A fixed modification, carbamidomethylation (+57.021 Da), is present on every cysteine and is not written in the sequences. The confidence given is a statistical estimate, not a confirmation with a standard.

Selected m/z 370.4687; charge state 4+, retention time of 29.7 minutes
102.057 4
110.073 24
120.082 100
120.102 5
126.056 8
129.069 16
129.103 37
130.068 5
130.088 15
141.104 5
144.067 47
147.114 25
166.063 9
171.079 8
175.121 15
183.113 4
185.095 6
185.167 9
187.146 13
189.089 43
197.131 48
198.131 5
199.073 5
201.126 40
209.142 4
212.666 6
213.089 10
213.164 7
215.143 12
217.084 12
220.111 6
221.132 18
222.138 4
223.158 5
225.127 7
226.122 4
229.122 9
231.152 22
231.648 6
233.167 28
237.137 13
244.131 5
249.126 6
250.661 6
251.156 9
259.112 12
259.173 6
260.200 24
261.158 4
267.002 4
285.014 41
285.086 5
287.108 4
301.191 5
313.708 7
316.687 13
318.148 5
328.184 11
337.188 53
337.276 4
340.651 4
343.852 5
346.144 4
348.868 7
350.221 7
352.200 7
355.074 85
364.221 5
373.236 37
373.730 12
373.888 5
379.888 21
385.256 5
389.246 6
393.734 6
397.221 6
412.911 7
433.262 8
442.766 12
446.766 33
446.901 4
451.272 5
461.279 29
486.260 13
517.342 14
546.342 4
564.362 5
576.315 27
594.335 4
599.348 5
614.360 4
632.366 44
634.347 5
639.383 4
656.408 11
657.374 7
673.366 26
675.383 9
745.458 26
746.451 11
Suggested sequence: EIVHLTLPDGTKR [99%]
Formula: C65H111N19O20
Precursor mass error: +13.8 ppm
Backbone bonds with an ion: 7 of 12
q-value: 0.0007
Source protein: V-type proton ATPase subunit B, brain isoform (ATP6V1B2, P21281)
Species: Homo sapiens
Precursor neutral mass: 1477.846 Da
Peptide ends: one end was not made by the enzyme
Assigned peaks: 102.057: a1 | 110.073: H immonium | 175.121: y1 | 215.143: a2 | 222.138: y4-H2O(2+) | 225.127: y6(3+) | 328.184: y6-H2O(2+) | 337.188: y6(2+) | 379.888: y10(3+) | 393.734: y7(2+) | 412.911: y11(3+) | 461.279: y4 | 576.315: y5 | 673.366: y6 | 675.383: b6-H2O

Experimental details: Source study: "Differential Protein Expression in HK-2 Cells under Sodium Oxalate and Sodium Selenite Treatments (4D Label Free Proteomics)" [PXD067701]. Biological source: Homo sapiens. Sample details: strain: HK-2; material: cells. Proteins were proteolysed with trypsin. Measured on Q Exactive (HCD).